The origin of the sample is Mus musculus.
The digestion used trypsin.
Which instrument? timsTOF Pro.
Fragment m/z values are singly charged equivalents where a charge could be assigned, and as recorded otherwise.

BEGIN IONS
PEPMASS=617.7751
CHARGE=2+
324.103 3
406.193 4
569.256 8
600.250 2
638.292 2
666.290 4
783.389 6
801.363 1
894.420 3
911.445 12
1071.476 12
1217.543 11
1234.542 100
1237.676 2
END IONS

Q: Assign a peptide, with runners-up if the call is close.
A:
  YC(cam)QK(hib)YGSDK: probable

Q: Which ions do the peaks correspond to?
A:
- 324.103: b2
- 406.193: y4
- 569.256: y5
- 638.292: a4
- 666.290: b4
- 783.389: y6
- 894.420: y7-NH3
- 911.445: y7
- 1071.476: y8
- 1234.542: precursor

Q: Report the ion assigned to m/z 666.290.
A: Peak m/z 666.290 -> b4: the first 4 residues (YCQK), charge 1+.

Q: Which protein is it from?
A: Dolichyl-phosphate beta-glucosyltransferase (Alg5, Q9DB25), residues 123 to 131.